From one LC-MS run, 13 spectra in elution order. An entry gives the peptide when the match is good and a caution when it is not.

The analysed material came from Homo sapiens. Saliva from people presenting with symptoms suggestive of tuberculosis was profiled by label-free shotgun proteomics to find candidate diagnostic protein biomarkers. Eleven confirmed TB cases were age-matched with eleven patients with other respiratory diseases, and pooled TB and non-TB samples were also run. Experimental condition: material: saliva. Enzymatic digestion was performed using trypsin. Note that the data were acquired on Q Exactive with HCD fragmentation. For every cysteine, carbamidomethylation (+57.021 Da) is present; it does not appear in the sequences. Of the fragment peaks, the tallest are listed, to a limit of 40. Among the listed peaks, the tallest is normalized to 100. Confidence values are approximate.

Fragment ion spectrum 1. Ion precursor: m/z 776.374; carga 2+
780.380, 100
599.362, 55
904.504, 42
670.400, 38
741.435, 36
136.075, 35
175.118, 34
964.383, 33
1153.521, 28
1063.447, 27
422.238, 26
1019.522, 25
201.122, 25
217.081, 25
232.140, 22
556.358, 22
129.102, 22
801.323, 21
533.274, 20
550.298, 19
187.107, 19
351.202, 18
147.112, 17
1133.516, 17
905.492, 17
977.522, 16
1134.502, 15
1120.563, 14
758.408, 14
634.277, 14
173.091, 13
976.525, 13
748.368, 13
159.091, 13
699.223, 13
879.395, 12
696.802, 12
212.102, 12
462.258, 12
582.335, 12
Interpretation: TDGGTTDYAAPVK(+43.01)GR (highly likely, 90%)
Taxon: Homo sapiens
Explained peaks: 136.075: imm Y, 175.118: y1, 217.081: b2, 232.140: y2, 582.335: y5-NH3, 599.362: y5, 670.400: y6, 741.435: y7, 904.504: y8, 1019.522: y9, 1120.563: y10

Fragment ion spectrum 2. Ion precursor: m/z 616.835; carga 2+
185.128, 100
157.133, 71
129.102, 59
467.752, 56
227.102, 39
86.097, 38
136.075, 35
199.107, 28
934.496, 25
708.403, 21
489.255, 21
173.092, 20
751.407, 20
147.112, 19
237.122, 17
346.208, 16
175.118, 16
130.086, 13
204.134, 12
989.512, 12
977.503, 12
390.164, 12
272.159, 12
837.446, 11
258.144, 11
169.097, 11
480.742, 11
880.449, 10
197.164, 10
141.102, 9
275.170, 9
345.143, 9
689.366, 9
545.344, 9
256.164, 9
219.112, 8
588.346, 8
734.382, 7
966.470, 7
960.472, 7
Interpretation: ALAPEYAK(+43.01)AAGK (highly likely, 90%)
Taxon: Homo sapiens
Explained peaks: 86.097: imm L/I, 129.102: y1-H2O, 130.086: y1-NH3, 136.075: imm Y, 141.102: AP-CO internal, 147.112: y1, 157.133: a2, 169.097: AP internal, 185.128: b2, 199.107: PE-CO internal, 204.134: y2, 227.102: PE internal, 256.164: b3, 258.144: y3-NH3, 275.170: y3, 346.208: y4, 390.164: PEY internal, 480.742: y9-NH3++, 489.255: y9++, 588.346: y6, 734.382: y7-NH3, 751.407: y7, 880.449: y8, 960.472: y9-NH3, 977.503: y9

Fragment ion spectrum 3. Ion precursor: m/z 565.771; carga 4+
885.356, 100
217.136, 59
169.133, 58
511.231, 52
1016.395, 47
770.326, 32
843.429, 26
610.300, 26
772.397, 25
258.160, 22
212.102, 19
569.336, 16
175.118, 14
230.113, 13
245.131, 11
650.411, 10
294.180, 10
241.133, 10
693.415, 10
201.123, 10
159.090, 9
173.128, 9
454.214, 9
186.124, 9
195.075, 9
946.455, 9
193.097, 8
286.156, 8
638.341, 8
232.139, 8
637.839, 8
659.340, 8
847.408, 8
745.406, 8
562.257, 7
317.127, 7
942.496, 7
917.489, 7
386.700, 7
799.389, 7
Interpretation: TQPNLDNCPFHDQPHLK(+43.01)R (less likely, 25%)
Explained peaks: 175.118: y1, 212.102: b2-H2O, 230.113: b2, 659.340: y10++, 693.415: y5

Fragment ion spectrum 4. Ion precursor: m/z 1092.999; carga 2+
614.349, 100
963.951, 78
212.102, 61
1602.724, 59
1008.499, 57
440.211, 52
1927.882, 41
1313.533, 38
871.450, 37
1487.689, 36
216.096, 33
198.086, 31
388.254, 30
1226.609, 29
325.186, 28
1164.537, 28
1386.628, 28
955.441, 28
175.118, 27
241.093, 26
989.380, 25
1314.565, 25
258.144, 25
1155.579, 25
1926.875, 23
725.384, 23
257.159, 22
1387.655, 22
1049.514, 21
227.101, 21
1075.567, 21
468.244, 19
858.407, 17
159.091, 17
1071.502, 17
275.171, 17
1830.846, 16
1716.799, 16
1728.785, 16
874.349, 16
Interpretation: (+43.01)-SQPNLDTCAFHEQPELQK (highly likely, 85%)
Explained peaks: 212.102: PN internal, 227.101: PE internal, 241.093: b2-H2O, 257.159: y2-H2O, 258.144: y2-NH3, 275.171: y2, 325.186: PNL internal, 388.254: y3, 440.211: PNLD internal, 468.244: QPEL internal, 614.349: y5, 725.384: y6-NH3, 858.407: y14++, 871.450: y7, 955.441: y16-NH3++, 963.951: y16++, 1008.499: y8, 1155.579: y9, 1226.609: y10, 1314.565: b11, 1386.628: y11, 1487.689: y12, 1602.724: y13, 1926.875: y16, 1927.882: y16 iso1

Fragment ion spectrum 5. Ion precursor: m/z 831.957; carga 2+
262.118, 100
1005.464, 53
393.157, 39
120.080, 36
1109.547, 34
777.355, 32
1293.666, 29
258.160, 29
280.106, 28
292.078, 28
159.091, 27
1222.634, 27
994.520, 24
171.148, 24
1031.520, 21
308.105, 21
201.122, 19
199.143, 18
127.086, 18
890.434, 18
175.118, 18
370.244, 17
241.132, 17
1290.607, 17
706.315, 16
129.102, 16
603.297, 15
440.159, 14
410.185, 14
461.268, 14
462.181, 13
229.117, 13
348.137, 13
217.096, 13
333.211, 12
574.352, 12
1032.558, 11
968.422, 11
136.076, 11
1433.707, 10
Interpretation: VVK(+43.01)ALDYEQLQSVK (highly likely, 90%)
Taxon: Homo sapiens
Explained peaks: 129.102: y1-H2O, 136.076: imm Y, 171.148: a2, 199.143: b2, 333.211: y3, 370.244: b3, 461.268: y4, 574.352: y5, 603.297: y10-NH3++, 994.520: y8, 1109.547: y9, 1222.634: y10, 1293.666: y11

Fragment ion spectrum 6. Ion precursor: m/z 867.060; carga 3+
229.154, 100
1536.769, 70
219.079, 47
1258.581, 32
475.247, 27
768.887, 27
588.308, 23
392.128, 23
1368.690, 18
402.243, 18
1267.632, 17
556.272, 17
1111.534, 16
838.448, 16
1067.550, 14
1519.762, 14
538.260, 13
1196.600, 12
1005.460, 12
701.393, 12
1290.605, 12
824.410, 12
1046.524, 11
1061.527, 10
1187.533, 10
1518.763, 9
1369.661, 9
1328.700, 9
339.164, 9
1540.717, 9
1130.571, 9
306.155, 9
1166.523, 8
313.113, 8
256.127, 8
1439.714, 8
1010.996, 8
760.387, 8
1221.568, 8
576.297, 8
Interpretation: (+27.99)-MMCGAPSATQPATAETQHIADQVR (more likely than not, 80%)
Explained peaks: 256.127: APS internal, 402.243: y3, 475.247: y8-NH3++, 588.308: y5, 701.393: y6, 768.887: y14++, 824.410: y15-NH3++, 838.448: y7, 1010.996: y19++, 1046.524: y20++, 1067.550: y9, 1196.600: y10, 1267.632: y11, 1368.690: y12, 1439.714: y13, 1518.763: y14-H2O, 1519.762: y14-NH3, 1536.769: y14

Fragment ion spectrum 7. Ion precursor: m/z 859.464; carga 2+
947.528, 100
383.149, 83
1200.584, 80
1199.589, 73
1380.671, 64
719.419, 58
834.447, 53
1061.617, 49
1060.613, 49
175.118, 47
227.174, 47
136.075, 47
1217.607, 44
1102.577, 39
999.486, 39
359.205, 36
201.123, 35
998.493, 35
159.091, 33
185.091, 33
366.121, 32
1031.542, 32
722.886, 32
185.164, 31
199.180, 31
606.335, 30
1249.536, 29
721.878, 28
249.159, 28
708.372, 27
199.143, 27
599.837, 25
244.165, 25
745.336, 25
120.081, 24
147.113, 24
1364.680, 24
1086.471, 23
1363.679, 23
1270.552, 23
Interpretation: not identified

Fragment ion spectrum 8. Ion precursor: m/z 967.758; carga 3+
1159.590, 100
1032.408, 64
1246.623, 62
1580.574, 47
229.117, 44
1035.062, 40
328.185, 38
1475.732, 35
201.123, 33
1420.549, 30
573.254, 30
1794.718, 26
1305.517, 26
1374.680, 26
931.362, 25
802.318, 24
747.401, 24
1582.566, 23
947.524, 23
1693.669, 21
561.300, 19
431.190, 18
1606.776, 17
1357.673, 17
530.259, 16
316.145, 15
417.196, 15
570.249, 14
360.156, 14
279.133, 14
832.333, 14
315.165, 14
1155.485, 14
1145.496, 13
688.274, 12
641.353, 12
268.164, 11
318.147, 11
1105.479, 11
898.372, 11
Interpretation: LGM(+15.99)SSVTSLDVTLCDCITENDCTHR picked at isotope +1 (almost certain, 99%)
Taxon: Homo sapiens
Explained peaks: 318.147: b3, 328.185: LDV internal, 417.196: TSLD internal, 573.254: y4, 688.274: y5, 802.318: y6, 931.362: y7, 1032.408: y8, 1145.496: y9, 1155.485: y19++, 1305.517: y10, 1420.549: y11, 1580.574: y12, 1693.669: y13, 1794.718: y14

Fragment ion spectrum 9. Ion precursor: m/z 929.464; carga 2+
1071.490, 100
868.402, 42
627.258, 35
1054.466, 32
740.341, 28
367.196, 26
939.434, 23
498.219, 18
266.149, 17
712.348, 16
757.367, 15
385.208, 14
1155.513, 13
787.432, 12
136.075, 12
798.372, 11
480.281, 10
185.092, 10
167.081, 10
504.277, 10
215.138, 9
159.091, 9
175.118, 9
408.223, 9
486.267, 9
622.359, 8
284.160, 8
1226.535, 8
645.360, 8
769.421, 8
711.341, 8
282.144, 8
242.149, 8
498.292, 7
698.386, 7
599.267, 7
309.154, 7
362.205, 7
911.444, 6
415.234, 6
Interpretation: AAPSVTLFPPSSEELQAN (about even, 60%)
Explained peaks: 266.149: PSV-H2O internal, 282.144: PPS internal, 284.160: PSV internal, 309.154: b4-H2O, 362.205: TLF internal, 385.208: PSVT internal, 408.223: b5-H2O, 498.219: PPSSE internal, 498.292: PSVTL internal, 622.359: b7-H2O, 627.258: PPSSEE internal, 645.360: PSVTLF internal, 769.421: b8-H2O, 787.432: b8, 1054.466: y10-NH3, 1071.490: y10

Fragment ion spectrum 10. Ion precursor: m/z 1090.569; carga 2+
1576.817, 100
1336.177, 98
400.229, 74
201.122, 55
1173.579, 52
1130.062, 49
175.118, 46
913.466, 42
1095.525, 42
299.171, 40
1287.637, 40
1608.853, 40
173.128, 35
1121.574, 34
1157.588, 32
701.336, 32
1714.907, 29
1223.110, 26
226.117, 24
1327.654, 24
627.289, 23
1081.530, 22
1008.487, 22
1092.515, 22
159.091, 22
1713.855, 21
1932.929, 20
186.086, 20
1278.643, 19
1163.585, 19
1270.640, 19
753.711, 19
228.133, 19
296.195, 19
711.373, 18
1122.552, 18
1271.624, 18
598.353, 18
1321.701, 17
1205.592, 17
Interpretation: VTEELPQLINANFPVDPQR (more likely than not, 75%)
Explained peaks: 173.128: a2, 175.118: y1, 201.122: b2, 299.171: INA internal, 400.229: y3, 711.373: y6, 1270.640: y11, 1608.853: y14

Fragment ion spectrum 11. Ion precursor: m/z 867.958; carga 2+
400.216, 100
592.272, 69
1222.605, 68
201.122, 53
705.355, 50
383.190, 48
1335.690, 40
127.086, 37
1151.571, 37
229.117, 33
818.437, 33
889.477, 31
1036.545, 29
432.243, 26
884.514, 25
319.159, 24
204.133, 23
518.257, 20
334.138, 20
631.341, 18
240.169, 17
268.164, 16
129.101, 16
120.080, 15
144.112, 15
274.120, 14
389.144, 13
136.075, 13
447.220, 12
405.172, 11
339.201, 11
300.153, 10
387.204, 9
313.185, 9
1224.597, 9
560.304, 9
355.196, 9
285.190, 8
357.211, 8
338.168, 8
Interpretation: DLK(+43.01)LADFALLCLDGK (highly likely, 90%)
Taxon: Homo sapiens
Explained peaks: 120.080: imm F, 129.101: y1-H2O, 201.122: a2, 204.133: y2, 229.117: b2, 274.120: LC internal, 285.190: LK(+43.01) internal, 300.153: LAD internal, 319.159: y3, 334.138: ADF internal, 383.190: b3-NH3, 387.204: LLC internal, 389.144: CLD internal, 400.216: b3, 405.172: ADFA internal, 432.243: y4, 447.220: LADF internal, 592.272: y5, 705.355: y6, 818.437: y7, 889.477: y8, 1036.545: y9, 1151.571: y10, 1222.605: y11, 1335.690: y12

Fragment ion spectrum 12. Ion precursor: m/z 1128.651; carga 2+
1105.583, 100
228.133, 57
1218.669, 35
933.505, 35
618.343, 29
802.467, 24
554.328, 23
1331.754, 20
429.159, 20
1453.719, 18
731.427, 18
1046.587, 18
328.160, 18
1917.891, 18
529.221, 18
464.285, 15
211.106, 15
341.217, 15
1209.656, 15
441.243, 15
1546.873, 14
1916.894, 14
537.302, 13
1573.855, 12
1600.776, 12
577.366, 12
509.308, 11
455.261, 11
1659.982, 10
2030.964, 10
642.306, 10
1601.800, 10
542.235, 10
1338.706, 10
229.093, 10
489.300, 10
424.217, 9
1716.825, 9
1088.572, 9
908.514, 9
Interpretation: LLNNVISK(+43.01)LLPTNTDIFGLK (less likely, 35%)
Explained peaks: 328.160: NNV internal, 341.217: b3, 441.243: LNNV internal, 455.261: b4, 464.285: y4, 529.221: PTNTD internal, 537.302: b5-NH3, 554.328: b5, 577.366: y5, 642.306: PTNTDI internal, 908.514: b8-NH3, 1046.587: b19-H2O++, 1105.583: y10, 1218.669: y11, 1331.754: y12

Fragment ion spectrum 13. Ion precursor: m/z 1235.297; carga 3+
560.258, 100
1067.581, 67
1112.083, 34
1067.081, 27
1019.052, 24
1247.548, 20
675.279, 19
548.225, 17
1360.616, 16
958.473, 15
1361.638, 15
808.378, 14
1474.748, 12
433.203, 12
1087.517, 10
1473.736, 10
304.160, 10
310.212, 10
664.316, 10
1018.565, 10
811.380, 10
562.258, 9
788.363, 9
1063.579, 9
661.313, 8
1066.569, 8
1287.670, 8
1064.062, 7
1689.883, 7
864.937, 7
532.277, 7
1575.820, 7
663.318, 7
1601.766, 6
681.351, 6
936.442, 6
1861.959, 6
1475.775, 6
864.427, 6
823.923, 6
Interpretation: TLPTLQELHLSDNLLGDAGLQLLCEGLLDPQCR picked at isotope +1 (more likely than not, 65%); alternatively TLPTLQELHLSDN(+0.98)LLGDAGLQLLCEGLLDPQCR (less likely, 10%)
Explained peaks (first sequence): 560.258: y4, 675.279: y5, 788.363: y6, 958.473: y8, 1087.517: y9, 1112.083: y20-H2O++, 1247.548: y10, 1360.616: y11, 1473.736: y12, 1474.748: y12 iso1, 1575.820: b14, 1601.766: y13